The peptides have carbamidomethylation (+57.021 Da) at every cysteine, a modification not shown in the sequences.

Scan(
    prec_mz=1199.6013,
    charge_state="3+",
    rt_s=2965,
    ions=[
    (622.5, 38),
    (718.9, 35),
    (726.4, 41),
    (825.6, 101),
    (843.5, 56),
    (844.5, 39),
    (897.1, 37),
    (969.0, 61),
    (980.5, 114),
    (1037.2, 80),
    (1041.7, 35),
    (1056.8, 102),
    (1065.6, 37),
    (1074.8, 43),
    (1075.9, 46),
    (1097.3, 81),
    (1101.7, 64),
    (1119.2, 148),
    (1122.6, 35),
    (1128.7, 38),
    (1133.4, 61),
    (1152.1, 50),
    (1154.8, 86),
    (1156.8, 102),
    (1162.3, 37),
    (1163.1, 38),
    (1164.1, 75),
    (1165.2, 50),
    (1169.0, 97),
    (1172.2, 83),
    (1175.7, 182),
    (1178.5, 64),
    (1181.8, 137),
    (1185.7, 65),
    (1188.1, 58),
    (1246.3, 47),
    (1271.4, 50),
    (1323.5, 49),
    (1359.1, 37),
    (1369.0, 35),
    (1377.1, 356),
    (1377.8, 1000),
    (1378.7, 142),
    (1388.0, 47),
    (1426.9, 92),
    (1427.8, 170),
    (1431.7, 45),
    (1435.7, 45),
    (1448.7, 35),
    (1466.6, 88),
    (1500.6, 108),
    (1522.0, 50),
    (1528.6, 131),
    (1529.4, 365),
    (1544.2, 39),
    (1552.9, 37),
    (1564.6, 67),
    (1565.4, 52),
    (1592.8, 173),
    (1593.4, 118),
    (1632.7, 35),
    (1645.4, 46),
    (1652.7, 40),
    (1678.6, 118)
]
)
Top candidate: IQGIGAGFVPDTLNTGVYDEIIKVDNEDAFATGR via the M+1 peak [probable, 90%]
Formula: C159H247N41O54
Monoisotopic mass: 3594.7842 Da
Explained intensity: 31%
Cleavages seen: 13 of 33
Measured neutral mass: 3595.782 Da (M+1 peak)
Order taken from the database: I1-Q2, G3-I4, G5-A6, P10-D11, N14-T15, G16-Y18, D19-I21, I22-D25, N26-R34
Annotated peaks: 726.4 b8-H2O | 825.6 b9-H2O | 843.5 b9 | 844.5 b9 isotope | 897.1 y16^2+ | 980.5 y9 | 1056.8 y19^2+ | 1119.2 y32^3+ | 1156.8 b12 | 1164.1 y21^2+ | 1271.4 y23^2+ | 1377.1 y25^2+ | 1426.9 y26^2+ | 1435.7 y13 | 1466.6 b15-H2O | 1500.6 y27^2+ | 1528.6 y28^2+ | 1592.8 y30^2+

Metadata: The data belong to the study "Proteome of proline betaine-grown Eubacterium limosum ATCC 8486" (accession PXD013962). The sample originates from Eubacterium limosum. The sample: strain: ATCC 8486; material: cells; medium: defined medium with 50 mM proline betaine; treatment: growth substrate proline betaine. Peptides were produced with trypsin as the protease. These spectra were measured on Orbitrap Fusion. Fragment m/z values are accurate only to about 0.5.